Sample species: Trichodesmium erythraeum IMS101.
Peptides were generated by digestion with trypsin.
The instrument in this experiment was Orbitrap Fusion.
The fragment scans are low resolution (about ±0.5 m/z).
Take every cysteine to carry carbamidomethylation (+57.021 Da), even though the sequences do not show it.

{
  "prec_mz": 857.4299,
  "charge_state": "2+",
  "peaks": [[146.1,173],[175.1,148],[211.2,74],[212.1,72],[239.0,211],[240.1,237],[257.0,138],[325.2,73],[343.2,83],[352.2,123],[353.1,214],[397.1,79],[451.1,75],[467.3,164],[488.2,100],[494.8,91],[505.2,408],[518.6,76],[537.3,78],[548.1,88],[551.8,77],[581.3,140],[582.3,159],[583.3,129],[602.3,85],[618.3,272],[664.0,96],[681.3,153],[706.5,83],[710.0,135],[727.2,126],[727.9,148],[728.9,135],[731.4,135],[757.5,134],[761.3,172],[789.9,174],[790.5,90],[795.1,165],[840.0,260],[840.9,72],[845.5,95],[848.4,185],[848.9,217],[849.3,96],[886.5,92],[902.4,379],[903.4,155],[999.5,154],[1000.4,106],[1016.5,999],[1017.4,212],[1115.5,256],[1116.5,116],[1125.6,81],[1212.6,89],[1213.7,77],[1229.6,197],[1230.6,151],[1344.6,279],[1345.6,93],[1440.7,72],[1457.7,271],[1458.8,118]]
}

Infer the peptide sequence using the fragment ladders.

Precursor m/z 857.4299, charge 2+, neutral mass 1712.845 Da.

y ladder (C-terminus first), start = water + proton (19.018):
y1 175.1: +156.1 = R
y ion 505.2: +330.1 = an unassigned stretch
y ion 618.3: +113.1 = L/I
y ion 731.4: +113.1 = L/I
y ion 845.5: +114.1 = N
y ion 902.4: +56.9 = G
y ion 1016.5: +114.1 = N
y ion 1115.5: +99.0 = V
y ion 1229.6: +114.1 = N
y ion 1344.6: +115.0 = D
y ion 1457.7: +113.1 = L/I
Subtract the last y ion from the whole peptide (MH+): 256.2 = maybe K/Q + K/Q

Partial sequence: <gap 256.2>LDNVNGNLL<gap 330.1>R. I and L are not distinguished.

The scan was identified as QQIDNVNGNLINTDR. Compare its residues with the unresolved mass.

256.2 = QQ (calculated 256.117)
330.1 = NTD (calculated 330.118)
Its calculated mass is 1712.844 Da, and the precursor gives 1712.845.

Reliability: very high, 99%
What each peak is: {"175.1": "y1", "239.0": "b2-H2O", "240.1": "b2-NH3", "257.0": "b2", "352.2": "b3-H2O", "353.1": "b3-NH3", "467.3": "b4-H2O", "488.2": "y4-NH3", "505.2": "y4", "581.3": "b5-H2O", "582.3": "b5-NH3", "618.3": "y5", "664.0": "y12-H2O²⁺", "681.3": "b6-NH3", "731.4": "y6", "845.5": "y7", "848.4": "precursor-H2O²⁺", "902.4": "y8", "903.4": "y8 M+1", "1016.5": "y9", "1017.4": "y9 M+1", "1115.5": "y10", "1116.5": "y10 M+1", "1212.6": "y11-NH3", "1213.7": "y11-NH3 M+1", "1229.6": "y11", "1230.6": "y11 M+1", "1344.6": "y12", "1345.6": "y12 M+1", "1440.7": "y13-NH3", "1457.7": "y13", "1458.8": "y13 M+1"}